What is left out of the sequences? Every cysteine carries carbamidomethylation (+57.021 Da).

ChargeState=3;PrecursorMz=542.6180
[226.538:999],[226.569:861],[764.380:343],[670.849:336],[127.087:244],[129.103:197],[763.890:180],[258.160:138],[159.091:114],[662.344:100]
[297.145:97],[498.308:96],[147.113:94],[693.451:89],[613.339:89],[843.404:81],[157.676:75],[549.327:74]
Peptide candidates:
1) VWDEAENRKHTIK	fairly high
Mods: none
Molecular formula: C71H112N22O22
Theoretical neutral mass: 1624.8322 Da
Matched intensity: 32%
Cleavages seen: 5 of 12
Protein: Ornithine carbamoyltransferase (argF, A0ABX5QQI8)
Residues: 293-305
Precursor neutral mass: 1624.832 Da
Peak identities: y1 = 147.113, y4 = 498.308, y10 2+ = 613.339, y11 2+ = 670.849, y12 2+ = 763.890, y1-H2O = 129.103, y11-NH3 2+ = 662.344, a2 = 258.160, immonium W = 159.091

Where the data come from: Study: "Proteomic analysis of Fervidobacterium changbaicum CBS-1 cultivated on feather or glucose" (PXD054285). Material from Fervidobacterium changbaicum was analysed. Sample details: strain: CBS-1; genome: CP026721. Enzymatic digestion was performed using trypsin. Measurements were performed with Orbitrap Exploris 480 as the instrument.